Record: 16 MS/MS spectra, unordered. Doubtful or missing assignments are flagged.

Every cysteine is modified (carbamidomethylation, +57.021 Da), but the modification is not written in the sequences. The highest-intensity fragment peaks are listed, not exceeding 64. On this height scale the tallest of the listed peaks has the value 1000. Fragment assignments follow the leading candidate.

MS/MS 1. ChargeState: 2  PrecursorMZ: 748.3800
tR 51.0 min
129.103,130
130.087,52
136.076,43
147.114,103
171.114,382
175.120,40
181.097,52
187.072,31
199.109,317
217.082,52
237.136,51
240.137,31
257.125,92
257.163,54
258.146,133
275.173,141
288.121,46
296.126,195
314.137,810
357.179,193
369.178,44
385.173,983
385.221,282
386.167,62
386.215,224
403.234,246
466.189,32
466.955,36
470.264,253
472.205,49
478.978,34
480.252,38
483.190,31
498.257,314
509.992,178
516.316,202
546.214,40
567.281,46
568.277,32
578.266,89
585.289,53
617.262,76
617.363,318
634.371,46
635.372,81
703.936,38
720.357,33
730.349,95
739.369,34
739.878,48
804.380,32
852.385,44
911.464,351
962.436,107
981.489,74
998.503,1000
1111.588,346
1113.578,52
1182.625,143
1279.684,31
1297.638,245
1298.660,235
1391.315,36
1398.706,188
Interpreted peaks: 147.114 (y1 +K), 275.173 (y2 +Q), 403.234 (y3 +Q), 516.316 (y4 +I), 617.363 (y5 +T), 911.464 (y7 +YM), 998.503 (y8 +S), 1111.588 (y9 +L), 1182.625 (y10 +A), 1297.638 (y11 +D), 1398.706 (y12 +T), 199.109 (b2 +PT), 314.137 (b3 +D), 385.173 (b4 +A), 498.257 (b5 +L), 585.289 (b6 +S), 129.103 (y1-18), 130.087 (y1-17), 257.163 (y2-18), 258.146 (y2-17), 385.221 (y3-18), 181.097 (b2-18), 296.126 (b3-18), 480.252 (b5-18), 567.281 (b6-18), 730.349 (b7-18), 962.436 (b9-18), 171.114 (a2), 357.179 (a4), 470.264 (a5), 739.369 (p-18^2), 187.072 (internal DA), 217.082 (internal TD), 257.125 (internal QQ), 288.121 (internal TDA), 483.190 (internal SYMT), 136.076 (Y immonium)
Possible sequences:
1. PTDALSYMTIQQK: firm
Error: +4.4 ppm
Protein match: Spermatid perinuclear RNA-binding protein (STRBP, Q96SI9)
Neutral mass: 1494.745 Da

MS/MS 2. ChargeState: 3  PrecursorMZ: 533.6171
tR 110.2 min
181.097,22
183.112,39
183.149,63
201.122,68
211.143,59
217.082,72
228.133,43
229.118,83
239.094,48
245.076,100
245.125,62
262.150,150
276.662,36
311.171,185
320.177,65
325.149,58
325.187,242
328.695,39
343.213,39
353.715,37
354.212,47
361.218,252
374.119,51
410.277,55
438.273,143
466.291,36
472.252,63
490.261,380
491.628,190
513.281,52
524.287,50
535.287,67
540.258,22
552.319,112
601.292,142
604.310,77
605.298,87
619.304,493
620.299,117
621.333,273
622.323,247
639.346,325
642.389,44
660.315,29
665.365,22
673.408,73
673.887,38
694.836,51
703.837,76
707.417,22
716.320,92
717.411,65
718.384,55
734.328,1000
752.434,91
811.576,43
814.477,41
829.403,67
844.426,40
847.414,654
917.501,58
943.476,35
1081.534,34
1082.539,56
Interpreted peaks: 262.150 (y2 +SR), 361.218 (y3 +V), 490.261 (y4 +E), 619.304 (y5 +E), 734.328 (y6 +D), 847.414 (y7 +L), 211.143 (b2 +PL), 325.187 (b3 +N), 438.273 (b4 +L), 552.319 (b5 +N), 639.346 (b6 +S), 752.434 (b7 +L), 245.125 (y2-17), 343.213 (y3-18), 472.252 (y4-18), 601.292 (y5-18), 716.320 (y6-18), 829.403 (y7-18), 943.476 (y8-17), 535.287 (b5-17), 621.333 (b6-18), 622.323 (b6-17), 183.149 (a2), 410.277 (a4), 183.112 (internal SL-18), 201.122 (internal SL), 217.082 (internal DE-28), 228.133 (internal LN), 229.118 (internal LD), 245.076 (internal DE), 374.119 (internal DEE)
Possible sequences:
1. PLNLNSLLDEEVSR: firm
Error: -1.0 ppm
Protein match: 7SK snRNA methylphosphate capping enzyme (MEPCE, Q7L2J0)
Neutral mass: 1597.829 Da

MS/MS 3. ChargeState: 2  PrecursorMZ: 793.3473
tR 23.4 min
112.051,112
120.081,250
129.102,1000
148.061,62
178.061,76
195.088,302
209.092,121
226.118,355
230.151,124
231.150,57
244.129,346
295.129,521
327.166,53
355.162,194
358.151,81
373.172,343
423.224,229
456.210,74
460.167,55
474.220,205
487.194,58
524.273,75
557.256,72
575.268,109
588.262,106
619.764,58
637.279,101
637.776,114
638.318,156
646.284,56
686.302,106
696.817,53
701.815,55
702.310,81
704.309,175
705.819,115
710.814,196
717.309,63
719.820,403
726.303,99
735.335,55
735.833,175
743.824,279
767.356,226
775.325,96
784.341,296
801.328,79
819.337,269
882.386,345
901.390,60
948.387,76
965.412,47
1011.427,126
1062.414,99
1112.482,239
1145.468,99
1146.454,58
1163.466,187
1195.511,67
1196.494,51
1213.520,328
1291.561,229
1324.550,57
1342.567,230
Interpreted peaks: 148.061 (y1 +E), 295.129 (y2 +F), 423.224 (y3 +K), 524.273 (y4 +T), 638.318 (y5 +N), 767.356 (y6 +E), 882.386 (y7 +N(deam)), 1011.427 (y8 +E), 1112.482 (y9 +T), 1213.520 (y10 +T), 1342.567 (y11 +E), 735.833 (y12^2 +K), 244.129 (b2 +DK), 373.172 (b3 +E), 474.220 (b4 +T), 575.268 (b5 +T), 704.309 (b6 +E), 819.337 (b7 +N(deam)), 948.387 (b8 +E), 1062.414 (b9 +N), 1163.466 (b10 +T), 1291.561 (b11 +K), 646.284 (b11^2), 719.820 (b12^2 +F), 1195.511 (y10-18), 1196.494 (y10-17), 1324.550 (y11-18), 226.118 (b2-18), 355.162 (b3-18), 456.210 (b4-18), 557.256 (b5-18), 686.302 (b6-18), 801.328 (b7-18), 1145.468 (b10-18), 1146.454 (b10-17), 637.279 (b11-18^2), 637.776 (b11-17^2), 710.814 (b12-18^2), 784.341 (p-18^2), 230.151 (internal TK), 460.167 (internal N(deam)ENT), 120.081 (F immonium)
Possible sequences:
1. DKETTEN(deam)ENTKFE: firm
Error: +0.6 ppm
Protein match: Secretogranin-1 (CHGB, P05060)
Neutral mass: 1584.680 Da

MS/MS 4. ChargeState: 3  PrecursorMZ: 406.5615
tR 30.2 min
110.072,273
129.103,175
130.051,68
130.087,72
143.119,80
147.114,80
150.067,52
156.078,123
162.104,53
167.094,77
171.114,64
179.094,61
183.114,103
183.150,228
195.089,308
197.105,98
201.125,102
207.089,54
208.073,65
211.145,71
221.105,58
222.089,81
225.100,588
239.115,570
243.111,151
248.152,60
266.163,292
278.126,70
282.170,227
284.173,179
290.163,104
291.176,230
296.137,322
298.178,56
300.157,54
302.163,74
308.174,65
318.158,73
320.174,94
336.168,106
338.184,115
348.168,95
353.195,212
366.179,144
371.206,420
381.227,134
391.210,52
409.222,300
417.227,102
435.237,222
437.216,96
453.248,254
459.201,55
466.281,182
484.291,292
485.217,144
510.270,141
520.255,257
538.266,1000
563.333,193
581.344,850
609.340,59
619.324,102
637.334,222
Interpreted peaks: 147.114 (y1 +K), 284.173 (y2 +H), 371.206 (y3 +S), 484.291 (y4 +L), 581.344 (y5 +P), 291.176 (y5^2), 239.115 (b2 +TH), 296.137 (b3 +G), 409.222 (b4 +L), 538.266 (b5 +E), 637.334 (b6 +V), 129.103 (y1-18), 130.087 (y1-17), 266.163 (y2-18), 353.195 (y3-18), 466.281 (y4-18), 563.333 (y5-18), 282.170 (y5-18^2), 221.105 (b2-18), 278.126 (b3-18), 391.210 (b4-18), 520.255 (b5-18), 619.324 (b6-18), 381.227 (a4), 510.270 (a5), 609.340 (p^2), 143.119 (internal GL-28), 167.094 (internal HG-28), 171.114 (internal GL), 183.114 (internal LS-18), 183.150 (internal PL-28), 195.089 (internal HG), 197.105 (internal SH-28), 201.125 (internal LS), 207.089 (internal SH-18), 211.145 (internal PL), 225.100 (internal SH), 298.178 (internal PLS), 300.157 (internal GLE), 308.174 (internal HGL), 320.174 (internal LSH-18), 338.184 (internal LSH), 435.237 (internal PLSH), 437.216 (internal HGLE), 110.072 (H immonium)
Possible sequences:
1. THGLEVPLSHK: firm
Error: +5.1 ppm
Protein match: tRNA wybutosine-synthesizing protein 3 homolog (TYW3, Q6IPR3)
Neutral mass: 1216.663 Da

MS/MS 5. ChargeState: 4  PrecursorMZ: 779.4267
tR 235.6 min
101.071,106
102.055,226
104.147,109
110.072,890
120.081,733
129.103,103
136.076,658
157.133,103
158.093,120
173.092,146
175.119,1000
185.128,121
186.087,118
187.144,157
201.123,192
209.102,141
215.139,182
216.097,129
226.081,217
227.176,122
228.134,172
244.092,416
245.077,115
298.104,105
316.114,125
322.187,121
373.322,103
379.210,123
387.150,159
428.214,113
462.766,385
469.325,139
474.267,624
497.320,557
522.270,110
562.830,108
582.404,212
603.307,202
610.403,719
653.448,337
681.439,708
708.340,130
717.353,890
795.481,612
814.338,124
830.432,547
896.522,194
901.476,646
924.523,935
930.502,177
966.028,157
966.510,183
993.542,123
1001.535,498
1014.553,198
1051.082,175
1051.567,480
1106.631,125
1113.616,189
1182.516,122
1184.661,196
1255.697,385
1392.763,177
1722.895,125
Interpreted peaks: 175.119 (y1 +R), 474.267 (y4 +AVE), 603.307 (y5 +E), 717.353 (y6 +N), 830.432 (y7 +I), 901.476 (y8 +A), 1014.553 (y9 +L), 1113.616 (y10 +V), 1184.661 (y11 +A), 1255.697 (y12 +A), 1392.763 (y13 +H), 1722.895 (b17), 930.502 (b18^2 +H), 966.028 (b19^2 +A), 1001.535 (b20^2 +A), 1051.082 (b21^2 +V), 158.093 (y1-17), 228.134 (internal IGG), 298.104 (internal DEA-18), 316.114 (internal DEA), 379.210 (internal AAVH), 387.150 (internal DEAA), 428.214 (internal LANE), 102.055 (E immonium), 110.072 (H immonium)
Possible sequences:
1. (ac)-KIGGILANELSVDEAAVHAAVLAINEAVER: good
Error: +1.8 ppm
Protein match: Ras GTPase-activating-like protein IQGAP3 (IQGAP3, Q86VI3)
Neutral mass: 3113.678 Da

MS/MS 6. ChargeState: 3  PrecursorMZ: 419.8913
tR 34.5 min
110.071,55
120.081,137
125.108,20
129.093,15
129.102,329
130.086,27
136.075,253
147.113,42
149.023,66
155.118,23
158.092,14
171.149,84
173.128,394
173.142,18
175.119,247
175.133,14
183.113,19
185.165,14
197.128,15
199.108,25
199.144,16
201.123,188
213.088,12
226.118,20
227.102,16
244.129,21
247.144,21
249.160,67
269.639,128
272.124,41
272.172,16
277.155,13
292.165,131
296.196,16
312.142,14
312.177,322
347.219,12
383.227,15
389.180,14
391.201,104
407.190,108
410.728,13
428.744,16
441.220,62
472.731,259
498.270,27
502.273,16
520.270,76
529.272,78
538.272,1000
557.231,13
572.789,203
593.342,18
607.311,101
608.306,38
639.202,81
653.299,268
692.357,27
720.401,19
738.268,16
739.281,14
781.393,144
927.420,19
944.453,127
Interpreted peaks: 175.119 (y1 +R), 312.177 (y2 +H), 441.220 (y3 +E), 538.272 (y4 +P), 269.639 (y4^2), 653.299 (y5 +D), 781.393 (y6 +K), 391.201 (y6^2), 944.453 (y7 +Y), 472.731 (y7^2), 529.272 (y8^2 +I), 572.789 (y9^2 +S), 201.123 (b2 +LS), 158.092 (y1-17), 183.113 (b2-18), 296.196 (b3-18), 173.128 (a2), 199.108 (internal PE-28), 213.088 (internal DP), 227.102 (internal PE), 244.129 (internal KD), 249.160 (internal IY-28), 277.155 (internal IY), 292.165 (internal YK), 407.190 (internal YKD), 110.071 (H immonium), 136.075 (Y immonium)
Possible sequences:
1. LSIYKDPEHR: firm
Error: +0.6 ppm
Protein match: Uronyl 2-sulfotransferase (UST, Q9Y2C2)
Neutral mass: 1256.652 Da

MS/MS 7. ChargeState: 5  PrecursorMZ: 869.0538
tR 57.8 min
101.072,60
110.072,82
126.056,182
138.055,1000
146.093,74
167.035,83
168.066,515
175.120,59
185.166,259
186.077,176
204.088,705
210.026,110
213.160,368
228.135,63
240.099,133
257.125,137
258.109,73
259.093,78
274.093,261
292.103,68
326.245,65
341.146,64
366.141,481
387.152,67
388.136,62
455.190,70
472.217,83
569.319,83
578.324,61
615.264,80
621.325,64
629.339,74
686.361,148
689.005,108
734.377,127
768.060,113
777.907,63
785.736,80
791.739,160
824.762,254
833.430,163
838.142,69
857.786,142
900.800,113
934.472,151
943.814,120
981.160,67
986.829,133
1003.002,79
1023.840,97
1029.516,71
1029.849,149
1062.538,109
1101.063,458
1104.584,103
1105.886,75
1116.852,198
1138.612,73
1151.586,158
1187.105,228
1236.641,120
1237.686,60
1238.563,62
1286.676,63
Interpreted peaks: 175.120 (y1 +R), 629.339 (y6), 686.361 (y7 +G), 833.430 (y8 +F), 1104.584 (y11 +GTL), 621.325 (y12^2 +H), 777.907 (y15^2 +LEA), 934.472 (y18^2 +PTD), 1003.002 (y19^2 +H), 1101.063 (y21^2 +PV), 734.377 (y21^3), 1151.586 (y22^2 +T), 768.060 (y22^3), 1187.105 (y23^2 +A), 791.739 (y23^3), 1236.641 (y24^2 +V), 824.762 (y24^3), 900.800 (y26^3 +EV), 943.814 (y27^3 +E), 986.829 (y28^3 +E), 1029.849 (y29^3 +Q(deam)), 1105.886 (y31^3 +EV), 857.786 (b23^3), 257.125 (internal GQA), 326.245 (internal IVI), 388.136 (internal Q(deam)EE), 101.072 (Q immonium), 110.072 (H immonium)
Possible sequences:
1. EDVKIVIKTEVQ(deam)EEEVVATPVHPTDLEAHGTLFGPGQATR: tentative
2. EDVKIVIKTEVQEEEVVATPVHPTDLEAHGTLFGPGQATR as its M+1 isotope: speculative
The extra dalton could be deamidation or an isotope peak.
Protein match: Zinc finger protein 746 (ZNF746, Q6NUN9)
Neutral mass: 4340.233 Da

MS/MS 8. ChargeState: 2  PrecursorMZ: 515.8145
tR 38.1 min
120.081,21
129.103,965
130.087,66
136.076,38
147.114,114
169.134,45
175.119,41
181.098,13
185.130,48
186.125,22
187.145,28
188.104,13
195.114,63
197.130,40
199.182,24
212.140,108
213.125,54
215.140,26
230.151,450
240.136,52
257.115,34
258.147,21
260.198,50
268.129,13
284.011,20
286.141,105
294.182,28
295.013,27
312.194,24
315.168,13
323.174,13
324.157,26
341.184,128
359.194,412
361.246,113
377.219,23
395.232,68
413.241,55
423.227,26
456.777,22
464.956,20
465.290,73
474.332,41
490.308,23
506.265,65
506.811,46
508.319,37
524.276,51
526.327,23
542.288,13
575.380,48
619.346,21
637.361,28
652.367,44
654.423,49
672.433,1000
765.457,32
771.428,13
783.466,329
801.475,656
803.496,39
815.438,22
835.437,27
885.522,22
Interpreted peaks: 147.114 (y1 +K), 260.198 (y2 +L), 361.246 (y3 +T), 474.332 (y4 +L), 575.380 (y5 +T), 672.433 (y6 +P), 801.475 (y7 +E), 465.290 (y8^2 +K), 230.151 (b2 +TK), 359.194 (b3 +E), 771.428 (b7), 129.103 (y1-18), 130.087 (y1-17), 654.423 (y6-18), 783.466 (y7-18), 456.777 (y8-17^2), 212.140 (b2-18), 213.125 (b2-17), 341.184 (b3-18), 652.367 (b6-18), 506.811 (p-18^2), 187.145 (internal TL-28), 197.130 (internal TL-18), 215.140 (internal TL), 240.136 (internal KE-18), 258.147 (internal KE), 294.182 (internal PTL-18), 312.194 (internal PTL), 413.241 (internal PTLT), 526.327 (internal PTLTL)
Possible sequences:
1. TKEPTLTLK: firm
Error: +7.2 ppm
Protein match: Spermatid perinuclear RNA-binding protein (STRBP, Q96SI9)
Neutral mass: 1029.614 Da

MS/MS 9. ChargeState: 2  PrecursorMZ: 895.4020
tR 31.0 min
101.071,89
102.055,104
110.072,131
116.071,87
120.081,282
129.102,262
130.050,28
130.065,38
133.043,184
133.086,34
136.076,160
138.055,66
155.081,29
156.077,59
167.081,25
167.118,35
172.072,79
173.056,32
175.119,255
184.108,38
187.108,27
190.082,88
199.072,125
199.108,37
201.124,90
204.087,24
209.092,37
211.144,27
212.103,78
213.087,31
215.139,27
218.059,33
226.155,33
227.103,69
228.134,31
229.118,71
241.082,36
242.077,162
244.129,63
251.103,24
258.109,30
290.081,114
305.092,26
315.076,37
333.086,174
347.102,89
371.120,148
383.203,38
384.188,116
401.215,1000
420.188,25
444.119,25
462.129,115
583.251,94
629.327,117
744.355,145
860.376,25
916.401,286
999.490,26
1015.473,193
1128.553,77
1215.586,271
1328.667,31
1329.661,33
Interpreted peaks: 175.119 (y1 +R), 401.215 (y3 +PE), 629.327 (y5 +LD), 744.355 (y6 +D), 916.401 (y8 +GD), 1015.473 (y9 +V), 1128.553 (y10 +L), 1215.586 (y11 +S), 1328.667 (y12 +I), 173.056 (b2 +DG), 333.086 (b3 +C), 462.129 (b4 +E), 383.203 (y3-18), 384.188 (y3-17), 315.076 (b3-18), 444.119 (b4-18), 305.092 (a3), 199.108 (internal PE-28), 201.124 (internal IS), 209.092 (internal PE-18), 213.087 (internal DP), 218.059 (internal GC), 227.103 (internal PE), 229.118 (internal DL), 290.081 (internal CE), 347.102 (internal GCE), 102.055 (E immonium), 133.043 (C(cam) immonium), 1329.661 (y12 iso1)
Possible sequences:
1. DGCEISLVGDDLDPER: firm
Error: +3.3 ppm
Protein match: Calsyntenin-3 (CLSTN3, Q9BQT9)
Neutral mass: 1788.789 Da

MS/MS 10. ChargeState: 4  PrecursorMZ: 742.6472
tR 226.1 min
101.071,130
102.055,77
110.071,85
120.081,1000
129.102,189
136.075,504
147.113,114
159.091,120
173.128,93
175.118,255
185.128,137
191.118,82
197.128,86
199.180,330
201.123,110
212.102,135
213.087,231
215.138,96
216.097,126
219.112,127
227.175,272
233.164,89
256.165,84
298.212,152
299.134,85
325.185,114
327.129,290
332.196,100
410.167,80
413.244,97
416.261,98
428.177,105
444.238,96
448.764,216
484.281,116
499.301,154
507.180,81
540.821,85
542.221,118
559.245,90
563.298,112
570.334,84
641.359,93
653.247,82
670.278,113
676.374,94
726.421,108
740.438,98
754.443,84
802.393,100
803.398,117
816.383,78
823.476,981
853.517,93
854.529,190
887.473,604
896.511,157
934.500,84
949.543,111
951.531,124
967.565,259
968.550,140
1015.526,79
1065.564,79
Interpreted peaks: 175.118 (y1 +R), 416.261 (y3 +QL), 563.298 (y4 +M(ox)), 676.374 (y5 +I), 887.473 (y7 +PN), 444.238 (y7^2), 1015.526 (y8 +Q), 227.175 (b2 +LL), 298.212 (b3 +A), 641.359 (b7), 754.443 (b8 +I), 896.511 (b10 +AA), 967.565 (b11 +A), 499.301 (y4-64), 726.421 (y6-64), 823.476 (y7-64), 951.531 (y8-64), 949.543 (b11-18), 199.180 (a2), 256.165 (internal LAA), 325.185 (internal PNI), 327.129 (internal PDN), 332.196 (internal LAF), 428.177 (internal PDNT), 542.221 (internal PDNTN), 670.278 (internal PDNTNQ), 101.071 (Q immonium), 120.081 (F immonium)
Possible sequences:
1. LLAAQGSIAAALAFLPDNTNQPNIM(ox)QLR: good
Error: -1.7 ppm
Protein match: Protein transport protein Sec31A (SEC31A, O94979)
Neutral mass: 2966.560 Da

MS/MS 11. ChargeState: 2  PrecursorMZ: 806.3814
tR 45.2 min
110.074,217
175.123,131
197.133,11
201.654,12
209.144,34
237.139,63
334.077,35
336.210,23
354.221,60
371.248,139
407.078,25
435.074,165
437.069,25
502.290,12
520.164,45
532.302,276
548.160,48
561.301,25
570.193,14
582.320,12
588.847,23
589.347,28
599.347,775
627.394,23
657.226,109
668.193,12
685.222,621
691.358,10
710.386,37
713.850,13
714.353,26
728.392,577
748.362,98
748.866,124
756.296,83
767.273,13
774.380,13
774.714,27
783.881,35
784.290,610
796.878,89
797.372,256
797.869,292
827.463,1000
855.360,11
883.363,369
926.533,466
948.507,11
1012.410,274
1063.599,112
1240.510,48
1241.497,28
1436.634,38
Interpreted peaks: 502.290 (y4), 1241.497 (b10), 797.372 (p-18^2), 797.869 (p-17^2), 110.074 (H immonium)
Possible sequences:
1. CDCLHVVEPMPVR: tentative
Neutral mass: 1610.748 Da

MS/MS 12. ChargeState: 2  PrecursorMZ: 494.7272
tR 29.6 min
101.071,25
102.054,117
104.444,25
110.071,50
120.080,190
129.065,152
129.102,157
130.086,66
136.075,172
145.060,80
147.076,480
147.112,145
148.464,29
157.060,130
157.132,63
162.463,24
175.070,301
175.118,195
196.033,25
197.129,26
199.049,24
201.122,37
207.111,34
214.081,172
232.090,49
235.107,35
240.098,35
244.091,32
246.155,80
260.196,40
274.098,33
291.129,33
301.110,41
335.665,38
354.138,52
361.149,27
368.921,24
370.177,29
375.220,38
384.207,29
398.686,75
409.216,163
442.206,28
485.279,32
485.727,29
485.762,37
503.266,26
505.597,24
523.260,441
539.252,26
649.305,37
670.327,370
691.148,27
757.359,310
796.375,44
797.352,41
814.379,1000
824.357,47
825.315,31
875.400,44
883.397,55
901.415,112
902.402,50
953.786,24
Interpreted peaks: 175.118 (y1 +R), 246.155 (y2 +A), 409.216 (y3 +Y), 523.260 (y4 +N), 670.327 (y5 +F), 335.665 (y5^2), 757.359 (y6 +S), 814.379 (y7 +G), 901.415 (y8 +S), 175.070 (b2 +SS), 232.090 (b3 +G), 370.177 (y6-18^2), 796.375 (y7-18), 797.352 (y7-17), 398.686 (y7-18^2), 883.397 (y8-18), 442.206 (y8-18^2), 157.060 (b2-18), 214.081 (b3-18), 301.110 (b4-18), 147.076 (a2), 485.727 (p-18^2), 145.060 (internal SG), 207.111 (internal SF-28), 235.107 (internal SF), 120.080 (F immonium), 136.075 (Y immonium)
Possible sequences:
1. SSGSFNYAR: firm
Error: -1.2 ppm
Protein match: Palladin (PALLD, Q8WX93)
Neutral mass: 987.440 Da

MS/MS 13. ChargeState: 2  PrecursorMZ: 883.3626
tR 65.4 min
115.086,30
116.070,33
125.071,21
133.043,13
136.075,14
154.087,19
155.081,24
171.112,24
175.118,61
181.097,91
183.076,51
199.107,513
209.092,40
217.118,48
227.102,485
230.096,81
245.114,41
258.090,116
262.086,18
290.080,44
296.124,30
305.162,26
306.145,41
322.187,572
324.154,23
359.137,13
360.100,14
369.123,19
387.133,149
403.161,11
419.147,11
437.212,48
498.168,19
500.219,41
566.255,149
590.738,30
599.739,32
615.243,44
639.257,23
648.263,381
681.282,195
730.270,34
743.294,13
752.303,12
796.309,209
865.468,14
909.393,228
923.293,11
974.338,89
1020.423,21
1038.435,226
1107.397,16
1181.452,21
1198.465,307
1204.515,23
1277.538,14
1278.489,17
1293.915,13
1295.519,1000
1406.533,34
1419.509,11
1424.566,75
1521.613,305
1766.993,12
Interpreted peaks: 175.118 (y1 +R), 322.187 (y2 +F), 437.212 (y3 +D), 566.255 (y4 +E), 681.282 (y5 +D), 796.309 (y6 +D), 909.393 (y7 +L), 1038.435 (y8 +E), 1198.465 (y9 +C), 599.739 (y9^2), 1295.519 (y10 +P), 648.263 (y10^2), 1424.566 (y11 +E), 1521.613 (y12 +P), 245.114 (b2 +(ac)-TT), 305.162 (y2-17), 1020.423 (y8-18), 1278.489 (y10-17), 639.257 (y10-18^2), 752.303 (y12-18^2), 227.102 (b2-18), 324.154 (b3-18), 116.070 (a1), 217.118 (a2), 171.112 (internal TP-28), 181.097 (internal TP-18), 199.107 (internal TP), 230.096 (internal PC-28), 258.090 (internal PC), 262.086 (internal CE-28), 290.080 (internal CE), 360.100 (internal DDE), 369.123 (internal EPC-18), 387.133 (internal EPC), 403.161 (internal CEL), 500.219 (internal PCEL), 615.243 (internal PCELD), 730.270 (internal PCELDD), 133.043 (C(cam) immonium)
Possible sequences:
1. (ac)-TTPEPCELDDEDFR: firm
Error: -2.4 ppm
Protein match: Monocyte differentiation antigen CD14 (CD14, P08571)
Neutral mass: 1764.711 Da

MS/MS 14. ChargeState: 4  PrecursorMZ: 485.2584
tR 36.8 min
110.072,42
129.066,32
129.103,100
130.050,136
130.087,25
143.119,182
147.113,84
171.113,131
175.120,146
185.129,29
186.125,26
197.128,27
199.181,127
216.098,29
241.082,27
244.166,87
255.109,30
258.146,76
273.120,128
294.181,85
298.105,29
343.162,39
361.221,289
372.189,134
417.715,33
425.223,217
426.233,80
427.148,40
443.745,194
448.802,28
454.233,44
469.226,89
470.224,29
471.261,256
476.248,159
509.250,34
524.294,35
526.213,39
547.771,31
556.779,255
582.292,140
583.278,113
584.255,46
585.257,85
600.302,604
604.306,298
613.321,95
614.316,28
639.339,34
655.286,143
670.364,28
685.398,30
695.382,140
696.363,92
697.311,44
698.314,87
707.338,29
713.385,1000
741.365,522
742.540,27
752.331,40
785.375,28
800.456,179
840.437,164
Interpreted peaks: 175.120 (y1 +R), 361.221 (y3 +SV), 476.248 (y4 +D), 604.306 (y5 +Q), 741.365 (y6 +H), 840.437 (y7 +V), 556.779 (y10^2 +GSQ), 613.321 (y11^2 +L), 258.146 (b2 +KE), 372.189 (b3 +N), 471.261 (b4 +V), 600.302 (b5 +E), 713.385 (b6 +L), 547.771 (y10-18^2), 454.233 (b4-17), 582.292 (b5-18), 583.278 (b5-17), 695.382 (b6-18), 696.363 (b6-17), 143.119 (internal LG-28), 171.113 (internal LG), 216.098 (internal SQ), 255.109 (internal GSQ-18), 273.120 (internal GSQ), 343.162 (internal ENV), 110.072 (H immonium)
Possible sequences:
1. KENVELLGSQVHQDSVR: firm
Error: +4.0 ppm
Protein match: Transmembrane protein 44 (TMEM44, Q2T9K0)
Neutral mass: 1937.004 Da

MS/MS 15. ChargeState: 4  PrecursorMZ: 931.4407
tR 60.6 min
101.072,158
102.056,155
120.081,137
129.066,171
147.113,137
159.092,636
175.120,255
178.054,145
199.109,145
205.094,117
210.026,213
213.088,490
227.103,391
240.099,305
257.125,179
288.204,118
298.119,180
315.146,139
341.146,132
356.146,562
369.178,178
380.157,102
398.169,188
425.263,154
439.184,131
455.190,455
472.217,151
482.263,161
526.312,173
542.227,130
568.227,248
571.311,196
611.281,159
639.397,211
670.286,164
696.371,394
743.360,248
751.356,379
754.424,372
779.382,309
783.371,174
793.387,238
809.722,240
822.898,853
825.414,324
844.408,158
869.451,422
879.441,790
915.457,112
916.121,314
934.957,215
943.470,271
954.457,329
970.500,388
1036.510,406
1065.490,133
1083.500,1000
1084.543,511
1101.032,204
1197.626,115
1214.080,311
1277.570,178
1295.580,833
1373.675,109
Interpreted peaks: 175.120 (y1 +R), 288.204 (y2 +L), 425.263 (y3 +H), 526.312 (y4 +T), 639.397 (y5 +L), 754.424 (y6 +D), 869.451 (y7 +N(deam)), 970.500 (y8 +T), 1197.626 (y10 +LN), 779.382 (y14^2), 822.898 (y15^2 +S), 879.441 (y16^2 +L), 943.470 (y17^2 +Q), 1036.510 (y18^2 +W), 1101.032 (y19^2 +E), 1214.080 (y21^2 +PE), 809.722 (y21^3), 934.957 (y17-17^2), 199.109 (internal EP-28), 213.088 (internal PD), 227.103 (internal EP), 315.146 (internal WQ), 356.146 (internal EEP), 439.184 (internal EPDP), 542.227 (internal PEEW), 568.227 (internal PDPEE), 670.286 (internal PEEWQ), 783.371 (internal PEEWQL), 101.072 (Q immonium), 102.056 (E immonium), 159.092 (W immonium)
Possible sequences:
1. ADIRIKEEEPDPEEWQLSGDSTLNTN(deam)DLTHLR: good
Error: -9.9 ppm
Protein match: Transcription factor Sp3 (SP3, Q02447)
Neutral mass: 3721.734 Da

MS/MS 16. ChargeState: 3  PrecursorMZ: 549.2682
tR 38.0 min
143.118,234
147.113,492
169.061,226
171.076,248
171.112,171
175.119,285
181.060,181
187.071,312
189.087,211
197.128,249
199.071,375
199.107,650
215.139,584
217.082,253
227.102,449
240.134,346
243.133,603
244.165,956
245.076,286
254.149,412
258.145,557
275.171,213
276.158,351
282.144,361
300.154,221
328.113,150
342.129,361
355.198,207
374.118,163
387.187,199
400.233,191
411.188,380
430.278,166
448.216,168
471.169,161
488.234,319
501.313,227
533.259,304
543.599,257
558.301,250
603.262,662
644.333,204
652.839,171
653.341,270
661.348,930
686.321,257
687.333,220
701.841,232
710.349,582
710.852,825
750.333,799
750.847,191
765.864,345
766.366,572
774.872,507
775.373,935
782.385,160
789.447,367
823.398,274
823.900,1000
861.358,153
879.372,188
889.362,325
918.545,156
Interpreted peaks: 147.113 (y1 +K), 276.158 (y2 +E), 533.259 (y4 +QE), 661.348 (y5 +K), 789.447 (y6 +K), 652.839 (y10^2), 710.349 (y11^2 +D), 774.872 (y12^2 +E), 227.102 (b2 +PE), 342.129 (b3 +D), 471.169 (b4 +E), 258.145 (y2-18), 387.187 (y3-18), 644.333 (y5-17), 701.841 (y11-17^2), 765.864 (y12-18^2), 766.366 (y12-17^2), 199.107 (a2), 543.599 (p-17^3), 823.398 (p^2), 374.118 (internal EDE), 653.341 (y10^2 iso1), 710.852 (y11^2 iso1), 775.373 (y12^2 iso1)
Possible sequences:
1. PEDEEEKKKQEEK: firm
Error: -0.9 ppm
Neutral mass: 1644.783 Da

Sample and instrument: Biological source: Homo sapiens. Peptides were fragmented with HCD.